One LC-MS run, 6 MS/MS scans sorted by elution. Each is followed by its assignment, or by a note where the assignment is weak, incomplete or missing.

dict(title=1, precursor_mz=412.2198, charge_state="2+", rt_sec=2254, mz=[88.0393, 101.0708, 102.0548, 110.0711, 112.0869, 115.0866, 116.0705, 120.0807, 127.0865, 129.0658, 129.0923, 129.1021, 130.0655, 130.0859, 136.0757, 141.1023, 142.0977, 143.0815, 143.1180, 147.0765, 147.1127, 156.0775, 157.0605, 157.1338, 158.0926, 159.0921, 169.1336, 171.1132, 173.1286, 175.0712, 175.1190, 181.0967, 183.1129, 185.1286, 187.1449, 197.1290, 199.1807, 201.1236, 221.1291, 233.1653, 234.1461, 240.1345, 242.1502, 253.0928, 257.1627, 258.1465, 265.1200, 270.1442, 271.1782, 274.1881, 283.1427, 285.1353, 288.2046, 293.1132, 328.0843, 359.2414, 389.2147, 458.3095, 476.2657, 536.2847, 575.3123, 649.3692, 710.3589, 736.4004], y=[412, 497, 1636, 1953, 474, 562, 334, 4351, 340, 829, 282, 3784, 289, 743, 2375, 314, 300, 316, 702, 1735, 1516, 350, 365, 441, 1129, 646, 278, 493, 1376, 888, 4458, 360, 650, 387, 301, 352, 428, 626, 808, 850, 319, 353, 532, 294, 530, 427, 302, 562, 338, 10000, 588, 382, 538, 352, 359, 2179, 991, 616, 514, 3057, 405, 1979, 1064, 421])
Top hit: SSIFDVR (good, 95%)
Precursor error: +1.8 ppm
Marked peaks: 88.0393 = imm D | 112.0869 = imm R-NH3 | 120.0807 = imm F | 147.0765 = a2 | 157.0605 = b2-H2O | 158.0926 = y1-NH3 | 173.1286 = internal-SI-CO | 175.0712 = b2 | 175.1190 = y1 | 183.1129 = internal-SI-H2O | 201.1236 = internal-SI | 257.1627 = y2-NH3 | 270.1442 = b3-H2O | 274.1881 = y2 | 389.2147 = y3 | 536.2847 = y4 | 649.3692 = y5 | 736.4004 = y6

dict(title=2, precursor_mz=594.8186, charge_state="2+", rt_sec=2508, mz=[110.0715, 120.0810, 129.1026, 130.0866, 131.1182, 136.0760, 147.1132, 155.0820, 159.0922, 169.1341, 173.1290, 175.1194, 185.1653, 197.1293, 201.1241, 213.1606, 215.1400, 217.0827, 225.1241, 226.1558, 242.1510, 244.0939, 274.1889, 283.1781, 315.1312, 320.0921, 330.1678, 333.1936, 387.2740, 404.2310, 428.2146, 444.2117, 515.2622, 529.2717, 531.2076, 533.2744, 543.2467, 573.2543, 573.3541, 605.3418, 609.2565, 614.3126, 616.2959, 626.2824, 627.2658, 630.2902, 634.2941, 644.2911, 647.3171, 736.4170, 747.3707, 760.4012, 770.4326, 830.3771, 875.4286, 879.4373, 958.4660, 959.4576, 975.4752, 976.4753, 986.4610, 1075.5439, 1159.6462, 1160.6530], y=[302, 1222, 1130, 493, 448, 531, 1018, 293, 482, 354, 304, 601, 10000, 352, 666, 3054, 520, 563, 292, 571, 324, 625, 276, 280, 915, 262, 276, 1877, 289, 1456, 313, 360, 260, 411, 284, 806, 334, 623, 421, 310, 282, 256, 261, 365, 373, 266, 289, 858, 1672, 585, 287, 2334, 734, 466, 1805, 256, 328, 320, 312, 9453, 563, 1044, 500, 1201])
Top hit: unassigned

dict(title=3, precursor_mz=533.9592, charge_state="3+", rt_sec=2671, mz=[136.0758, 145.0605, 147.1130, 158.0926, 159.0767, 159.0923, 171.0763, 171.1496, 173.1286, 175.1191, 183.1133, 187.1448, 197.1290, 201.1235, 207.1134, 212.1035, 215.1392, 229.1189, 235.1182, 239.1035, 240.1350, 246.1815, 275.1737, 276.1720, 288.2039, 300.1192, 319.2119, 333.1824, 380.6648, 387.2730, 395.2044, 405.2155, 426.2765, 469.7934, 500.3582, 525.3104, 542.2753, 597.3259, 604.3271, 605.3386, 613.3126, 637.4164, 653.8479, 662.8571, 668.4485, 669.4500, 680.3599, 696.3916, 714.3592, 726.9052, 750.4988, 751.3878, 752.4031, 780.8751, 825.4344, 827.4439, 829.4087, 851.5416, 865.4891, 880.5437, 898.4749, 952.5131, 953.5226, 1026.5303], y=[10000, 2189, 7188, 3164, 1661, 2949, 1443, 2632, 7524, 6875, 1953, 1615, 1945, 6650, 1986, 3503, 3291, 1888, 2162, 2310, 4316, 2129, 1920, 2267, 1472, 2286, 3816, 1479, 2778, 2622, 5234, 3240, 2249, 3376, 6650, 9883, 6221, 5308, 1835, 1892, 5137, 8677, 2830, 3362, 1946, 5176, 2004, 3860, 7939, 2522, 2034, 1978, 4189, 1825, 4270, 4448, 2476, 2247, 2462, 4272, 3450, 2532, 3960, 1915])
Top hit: FEEIKKEVSTYVK (good, 85%)
Precursor error: +0.1 ppm
Marked peaks: 136.0758 = imm Y | 147.1130 = y1 | 246.1815 = y2 | 597.3259 = y5 | 696.3916 = y6 | 726.9052 = y12(2+) | 825.4344 = y7 | 953.5226 = y8

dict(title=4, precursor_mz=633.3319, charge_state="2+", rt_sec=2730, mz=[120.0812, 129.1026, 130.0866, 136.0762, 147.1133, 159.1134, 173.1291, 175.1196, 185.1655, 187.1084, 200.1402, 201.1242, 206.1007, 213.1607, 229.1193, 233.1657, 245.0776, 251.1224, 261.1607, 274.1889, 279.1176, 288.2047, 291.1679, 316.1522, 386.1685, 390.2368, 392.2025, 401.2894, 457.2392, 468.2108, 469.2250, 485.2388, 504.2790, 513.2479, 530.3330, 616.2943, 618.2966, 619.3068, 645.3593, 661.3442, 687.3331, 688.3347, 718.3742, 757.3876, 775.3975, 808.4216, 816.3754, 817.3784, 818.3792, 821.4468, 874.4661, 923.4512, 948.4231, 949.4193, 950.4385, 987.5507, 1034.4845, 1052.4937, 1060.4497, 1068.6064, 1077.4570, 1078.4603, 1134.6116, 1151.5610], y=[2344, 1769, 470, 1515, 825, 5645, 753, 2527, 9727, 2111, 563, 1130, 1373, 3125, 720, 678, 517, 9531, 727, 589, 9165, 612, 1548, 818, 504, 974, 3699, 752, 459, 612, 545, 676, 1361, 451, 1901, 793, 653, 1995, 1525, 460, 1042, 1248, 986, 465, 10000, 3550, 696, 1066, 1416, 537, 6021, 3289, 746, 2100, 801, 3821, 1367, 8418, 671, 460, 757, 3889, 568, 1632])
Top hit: MFLESQELLR (good, 90%)
Precursor error: +0.5 ppm
Marked peaks: 120.0812 = imm F | 175.1196 = y1 | 251.1224 = a2 | 279.1176 = b2 | 288.2047 = y2 | 392.2025 = b3 | 401.2894 = y3 | 530.3330 = y4 | 874.4661 = y7 | 987.5507 = y8 | 1134.6116 = y9

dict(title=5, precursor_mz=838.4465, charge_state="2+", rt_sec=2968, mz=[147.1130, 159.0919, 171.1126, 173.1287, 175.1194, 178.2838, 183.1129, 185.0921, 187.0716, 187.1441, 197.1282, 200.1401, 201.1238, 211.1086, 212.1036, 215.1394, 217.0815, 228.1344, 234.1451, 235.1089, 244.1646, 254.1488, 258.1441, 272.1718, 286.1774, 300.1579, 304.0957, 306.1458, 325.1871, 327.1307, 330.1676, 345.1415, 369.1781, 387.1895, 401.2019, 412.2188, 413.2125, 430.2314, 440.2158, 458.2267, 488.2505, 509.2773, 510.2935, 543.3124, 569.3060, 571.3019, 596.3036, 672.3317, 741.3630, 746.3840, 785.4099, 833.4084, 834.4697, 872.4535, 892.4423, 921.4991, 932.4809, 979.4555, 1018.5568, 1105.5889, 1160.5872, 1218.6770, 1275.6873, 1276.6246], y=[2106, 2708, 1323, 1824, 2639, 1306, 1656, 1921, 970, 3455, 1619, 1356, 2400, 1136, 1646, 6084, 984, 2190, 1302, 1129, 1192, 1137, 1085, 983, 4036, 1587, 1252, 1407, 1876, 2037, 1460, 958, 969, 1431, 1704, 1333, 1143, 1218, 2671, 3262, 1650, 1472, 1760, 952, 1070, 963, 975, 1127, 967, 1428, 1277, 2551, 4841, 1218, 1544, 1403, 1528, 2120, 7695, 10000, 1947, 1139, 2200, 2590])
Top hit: ADLTGISPSPNLYLSK (good, 90%)
Precursor error: -2.6 ppm
Marked peaks: 147.1130 = y1 | 187.0716 = b2 | 234.1451 = y2 | 258.1441 = internal-GIS | 300.1579 = b3 | 325.1871 = internal-PNL | 330.1676 = internal-DLT | 369.1781 = internal-SPSP | 387.1895 = internal-DLTG | 401.2019 = b4 | 412.2188 = internal-SPNL | 430.2314 = a5 | 440.2158 = b5-H2O | 458.2267 = b5 | 488.2505 = internal-PNLY | 510.2935 = y4 | 543.3124 = a6 | 571.3019 = b6 | 672.3317 = internal-PSPNLY | 834.4697 = y7 | 921.4991 = y8 | 1018.5568 = y9 | 1105.5889 = y10 | 1218.6770 = y11 | 1275.6873 = y12

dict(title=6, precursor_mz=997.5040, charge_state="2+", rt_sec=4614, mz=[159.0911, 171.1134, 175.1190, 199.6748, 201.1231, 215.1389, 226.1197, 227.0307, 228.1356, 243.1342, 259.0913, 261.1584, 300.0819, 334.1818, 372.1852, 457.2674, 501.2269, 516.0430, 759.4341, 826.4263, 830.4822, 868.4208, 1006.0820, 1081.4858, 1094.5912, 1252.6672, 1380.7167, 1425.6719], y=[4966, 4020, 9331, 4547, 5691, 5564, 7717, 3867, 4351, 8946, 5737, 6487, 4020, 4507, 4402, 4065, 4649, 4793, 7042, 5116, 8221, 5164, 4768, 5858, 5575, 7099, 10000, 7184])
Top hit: none found

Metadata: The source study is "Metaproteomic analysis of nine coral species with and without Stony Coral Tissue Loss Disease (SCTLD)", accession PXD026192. Sample conditions: organism: Pseudodiploria strigosa; material: coral nubbin (tissue with skeleton). Protein digestion was performed with trypsin. Which instrument? Orbitrap Fusion Lumos.